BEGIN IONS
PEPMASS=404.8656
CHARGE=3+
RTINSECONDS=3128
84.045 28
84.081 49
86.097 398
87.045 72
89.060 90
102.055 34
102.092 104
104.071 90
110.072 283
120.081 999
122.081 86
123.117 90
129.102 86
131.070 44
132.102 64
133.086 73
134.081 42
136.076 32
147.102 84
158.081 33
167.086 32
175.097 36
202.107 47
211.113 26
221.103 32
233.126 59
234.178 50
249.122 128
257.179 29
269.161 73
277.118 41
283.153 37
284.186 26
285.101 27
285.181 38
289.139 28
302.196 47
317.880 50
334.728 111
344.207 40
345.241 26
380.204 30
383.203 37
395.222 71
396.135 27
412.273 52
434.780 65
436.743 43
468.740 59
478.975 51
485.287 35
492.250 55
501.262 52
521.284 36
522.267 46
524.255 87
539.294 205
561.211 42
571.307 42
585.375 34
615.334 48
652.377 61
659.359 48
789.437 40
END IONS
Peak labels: 132.102 = y(1); 269.161 = y(2); 383.203 = y(3); 539.294 = y(5); 652.377 = y(6); 789.437 = y(7); 395.222 = y(7) 2+; 468.740 = y(8) 2+; 277.118 = b(2); 561.211 = b(4); 233.126 = y(4)-NH3 2+; 522.267 = y(5)-NH3; 436.743 = y(8)-CH4SO 2+; 524.255 = y(9)-H2O 2+; 249.122 = a(2); 285.101 = M(ox)H internal; 84.045 = imm. E-H2O; 86.097 = imm. L/I; 102.055 = imm. E; 110.072 = imm. H; 120.081 = imm. F
Putative peptide: FEM(ox)HIGVNHL, probability 99%
Modified residues: oxidation on M3
Molecular formula: C54H81N15O15S
Calculated mass: 1211.5757 Da
Precursor mass error: -0.6 ppm
Intensity explained: 56%
Bond coverage: 7 of 9
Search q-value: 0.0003
Species: Homo sapiens
Measured neutral mass: 1211.575 Da

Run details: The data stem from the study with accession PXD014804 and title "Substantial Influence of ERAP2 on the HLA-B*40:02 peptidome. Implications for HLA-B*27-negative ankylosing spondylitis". Source organism: Homo sapiens. Conditions of this sample: strain: HMy2.C1R transfected with HLA-B*40:02; material: B lymphoblastoid cells; extract: HLA class I-bound peptides (W6/32 immunoaffinity, acid elution). No protease digestion was performed before the peptides were measured. The instrument was Q Exactive, and the fragmentation method was HCD.